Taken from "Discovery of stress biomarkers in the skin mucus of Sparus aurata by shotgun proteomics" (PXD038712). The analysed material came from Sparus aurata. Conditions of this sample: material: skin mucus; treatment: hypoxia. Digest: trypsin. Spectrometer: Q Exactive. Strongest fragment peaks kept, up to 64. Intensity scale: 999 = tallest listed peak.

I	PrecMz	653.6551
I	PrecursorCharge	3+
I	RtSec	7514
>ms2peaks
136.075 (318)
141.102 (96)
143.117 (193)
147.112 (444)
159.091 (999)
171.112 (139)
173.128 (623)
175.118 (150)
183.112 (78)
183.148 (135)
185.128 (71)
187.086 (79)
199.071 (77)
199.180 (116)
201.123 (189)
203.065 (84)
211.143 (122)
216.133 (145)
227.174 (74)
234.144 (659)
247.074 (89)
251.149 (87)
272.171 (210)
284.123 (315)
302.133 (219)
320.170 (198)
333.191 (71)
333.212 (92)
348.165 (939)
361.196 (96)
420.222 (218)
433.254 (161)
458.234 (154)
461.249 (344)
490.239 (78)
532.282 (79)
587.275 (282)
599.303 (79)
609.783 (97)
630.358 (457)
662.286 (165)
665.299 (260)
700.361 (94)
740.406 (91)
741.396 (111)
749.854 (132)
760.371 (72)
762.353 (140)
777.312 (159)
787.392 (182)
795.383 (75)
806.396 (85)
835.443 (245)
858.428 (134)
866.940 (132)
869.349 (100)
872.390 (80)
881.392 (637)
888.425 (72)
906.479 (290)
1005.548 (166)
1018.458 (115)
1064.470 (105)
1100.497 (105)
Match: (pyro)-QVHLWDTNSHQPLWSK (near certain, 99%)
Chemical formula: C90H127N25O25 | Monoisotopic mass: 1957.9435 Da | Share of listed intensity explained: 47% | Precursor neutral mass: 1957.943 Da
Peak assignments: 147.112 y1 +K, 234.144 y2 +S, 420.222 y3 +W, 630.358 y5 +PL, 599.303 y10 2+, 749.854 y12 2+ +WD, 806.396 y13 2+ +L, 348.165 b3 +(pyro)-QVH, 461.249 b4 +L, 762.353 b6 +WD, 1064.470 b9 +TNS, 665.299 b11 2+ +HQ, 216.133 y2-H2O, 740.406 y6-H2O, 741.396 y6-NH3, 183.112 a2, 320.170 a3, 433.254 a4, 183.148 internal PL-CO, 211.143 internal PL, 251.149 internal HL, 159.091 imm W